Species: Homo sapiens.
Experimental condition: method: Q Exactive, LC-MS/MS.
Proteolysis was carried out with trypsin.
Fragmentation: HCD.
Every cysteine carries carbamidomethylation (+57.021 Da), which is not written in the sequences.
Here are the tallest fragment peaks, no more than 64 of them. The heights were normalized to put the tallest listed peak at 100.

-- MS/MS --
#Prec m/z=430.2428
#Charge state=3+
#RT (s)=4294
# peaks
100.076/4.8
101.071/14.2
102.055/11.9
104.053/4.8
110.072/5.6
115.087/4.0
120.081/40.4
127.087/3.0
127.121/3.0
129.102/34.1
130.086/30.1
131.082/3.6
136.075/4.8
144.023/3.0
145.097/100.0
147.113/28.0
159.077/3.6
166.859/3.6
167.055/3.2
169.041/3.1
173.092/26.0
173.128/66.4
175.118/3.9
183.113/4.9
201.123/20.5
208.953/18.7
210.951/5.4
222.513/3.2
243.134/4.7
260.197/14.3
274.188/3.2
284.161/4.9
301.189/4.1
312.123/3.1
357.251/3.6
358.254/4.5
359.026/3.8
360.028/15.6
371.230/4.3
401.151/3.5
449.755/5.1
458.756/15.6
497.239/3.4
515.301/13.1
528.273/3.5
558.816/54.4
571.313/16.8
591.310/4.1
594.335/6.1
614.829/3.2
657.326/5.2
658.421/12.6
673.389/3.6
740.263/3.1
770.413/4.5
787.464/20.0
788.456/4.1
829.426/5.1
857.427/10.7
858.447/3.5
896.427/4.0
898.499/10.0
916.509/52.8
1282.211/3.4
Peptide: TASLEELRELK
Conf.: 99%
Modifications: none
Elemental formula: C55H97N15O20
Theoretical neutral mass: 1287.7034 Da
Source protein: 1-phosphatidylinositol 4,5-bisphosphate phosphodiesterase beta-2 (PLCB2, Q00722)
Residues: 886-896
Observed mass: 1287.707 Da
Fragment assignments:
| m/z | ion |
|---|---|
| 147.113 | y1 +K |
| 260.197 | y2 +L |
| 658.421 | y5 +LRE |
| 787.464 | y6 +E |
| 916.509 | y7 +E |
| 458.756 | y7^2+ |
| 515.301 | y8^2+ +L |
| 558.816 | y9^2+ +S |
| 594.335 | y10^2+ +A |
| 173.092 | b2 +TA |
| 129.102 | y1-18 |
| 130.086 | y1-17 |
| 371.230 | y3-18 |
| 898.499 | y7-18 |
| 449.755 | y7-18^2+ |
| 145.097 | a2 |
| 131.082 | int AS-28 |
| 159.077 | int AS |
| 173.128 | int SL-28 |
| 183.113 | int SL-18 |
| 201.123 | int SL |
| 243.134 | int LE |
| 102.055 | imm. E |